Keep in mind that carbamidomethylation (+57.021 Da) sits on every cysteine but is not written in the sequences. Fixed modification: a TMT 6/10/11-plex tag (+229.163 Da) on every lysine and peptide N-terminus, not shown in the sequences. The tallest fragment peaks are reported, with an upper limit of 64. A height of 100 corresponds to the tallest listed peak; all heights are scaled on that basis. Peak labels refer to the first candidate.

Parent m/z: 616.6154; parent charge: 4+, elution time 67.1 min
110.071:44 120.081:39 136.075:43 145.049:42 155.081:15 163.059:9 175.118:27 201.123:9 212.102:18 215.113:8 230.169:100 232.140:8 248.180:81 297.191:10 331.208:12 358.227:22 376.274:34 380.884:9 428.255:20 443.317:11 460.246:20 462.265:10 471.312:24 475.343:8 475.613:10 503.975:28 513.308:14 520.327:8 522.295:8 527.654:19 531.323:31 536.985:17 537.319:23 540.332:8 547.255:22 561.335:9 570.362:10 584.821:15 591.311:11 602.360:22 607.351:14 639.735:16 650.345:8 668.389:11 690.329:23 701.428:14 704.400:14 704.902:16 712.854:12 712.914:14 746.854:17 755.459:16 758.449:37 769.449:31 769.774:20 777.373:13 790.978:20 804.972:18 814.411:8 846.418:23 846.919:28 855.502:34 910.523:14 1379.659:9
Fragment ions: 175.12 -> y(1) +R, 232.14 -> y(2) +G, 331.21 -> y(3) +V, 531.32 -> y(5) +SL, 701.43 -> y(7) +GL, 758.45 -> y(8) +G, 855.50 -> y(9) +P, 428.26 -> y(9)(2+), 639.74 -> y(17)(3+), 547.26 -> b(3) +DSD, 712.91 -> b(9)(2+), 475.61 -> b(9)(3+), 769.45 -> b(10)(2+) +L, 513.31 -> b(10)(3+), 804.97 -> b(11)(2+) +A, 536.99 -> b(11)(3+), 910.52 -> b(14)(2+) +PGG, 607.35 -> b(14)(3+), 215.11 -> y(2)-NH3, 522.30 -> b(5)-NH3(2+), 704.40 -> b(9)-NH3(2+), 212.10 -> int(PGG), 230.17 -> intact tag, 537.32 -> b(11)(3+) 13C, 704.90 -> b(9)-NH3(2+) 13C
Top candidate: DSDKRPPLGLAPGGLSLVGR, 99%
Modifications: only the fixed ones
Formula: C103[13C]8H189N29[15N]2O31
Intensity explained: 41%
Protein: Protein Wiz (Wiz, O88286)
Species: Mus musculus
Observed mass: 2462.432 Da
Order not fixed by the main ion series: D1-D3, K4-G9, S16-L17

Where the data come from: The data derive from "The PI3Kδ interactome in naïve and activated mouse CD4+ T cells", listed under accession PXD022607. In terms of species, the sample is from Mus musculus. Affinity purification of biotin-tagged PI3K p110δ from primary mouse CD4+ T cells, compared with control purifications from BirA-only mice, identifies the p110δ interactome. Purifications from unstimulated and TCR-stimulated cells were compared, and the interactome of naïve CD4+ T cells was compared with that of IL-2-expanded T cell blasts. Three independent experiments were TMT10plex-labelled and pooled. Conditions of this sample: material: CD4+ T cell blasts; extract: streptavidin affinity purification; mixed: p110δ-AviTag vs control pull-down, unstimulated vs TCR-stimulated. The proteins had been digested by trypsin. Note that the data were acquired on Q Exactive Plus with HCD fragmentation.